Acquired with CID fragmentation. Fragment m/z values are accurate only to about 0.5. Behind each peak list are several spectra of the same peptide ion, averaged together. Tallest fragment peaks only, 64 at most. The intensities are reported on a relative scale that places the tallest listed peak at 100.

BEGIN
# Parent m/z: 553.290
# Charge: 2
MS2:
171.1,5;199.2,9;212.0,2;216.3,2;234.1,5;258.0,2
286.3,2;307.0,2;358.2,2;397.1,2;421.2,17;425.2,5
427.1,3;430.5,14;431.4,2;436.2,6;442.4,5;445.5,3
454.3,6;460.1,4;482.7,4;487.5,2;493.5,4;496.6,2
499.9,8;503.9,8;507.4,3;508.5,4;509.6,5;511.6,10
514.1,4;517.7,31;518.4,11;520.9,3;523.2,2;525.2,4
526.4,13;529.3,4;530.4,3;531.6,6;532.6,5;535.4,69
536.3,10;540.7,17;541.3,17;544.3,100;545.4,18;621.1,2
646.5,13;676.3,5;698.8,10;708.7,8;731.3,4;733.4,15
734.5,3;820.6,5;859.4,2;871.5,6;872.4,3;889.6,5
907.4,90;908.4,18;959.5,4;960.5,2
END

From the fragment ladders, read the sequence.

In neutral form, the 2+ precursor at m/z 553.290 has a mass of 1104.565 Da.

Here is the y series, read from the C-terminus and starting from water plus a proton (19.018):
y2 234.1: +215.1 = possibly K/Q + S, or N + T
y4 430.5: +196.4 = possibly P + V
y6 646.5: +216.0 = possibly C + L/I, or D + T, or E + S
y7 733.4: +86.9 = S
y8 820.6: +87.2 = S
y9 907.4: +86.8 = S
Subtracting the last y ion from MH+: 198.2 = possibly P + T, or V + V

b series from the N-terminal end, starting value H+ (1.007):
b2 199.2: +198.2 = possibly P + T, or V + V
b3 286.3: +87.1 = S
b? 676.3: +390.0 = a stretch that the mass alone does not identify
b? 959.5: +283.2 = possibly P + W
Gap between the last b ion and the whole peptide (MH+, less water): 128.1 = K/Q

From b 959.5, y 234.1 and the neutral mass: 87.0 = S

That gives (198.2 Da)SSS(216.0 Da)(196.4 Da)S(K/Q); these steps do not settle the rest.

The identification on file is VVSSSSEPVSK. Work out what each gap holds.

VV accounts for the 198.2 gap (calc. 198.137).
SE accounts for the 216.0 gap (calc. 216.075).
PV accounts for the 196.4 gap (calc. 196.121).
Calculated mass 1104.566 Da; observed 1104.565 Da.

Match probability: 0.99
Peak assignments:
171.1,a2
199.2,b2
234.1,y2
286.3,b3
430.5,y4
431.4,y4 M+1
442.4,b5-H2O
529.3,b6-H2O
541.3,y5-H2O
544.3,prec-H2O(2+)
646.5,y6
676.3,b7
733.4,y7
734.5,y7 M+1
820.6,y8
889.6,y9-H2O
907.4,y9
908.4,y9 M+1
959.5,b10
960.5,b10 M+1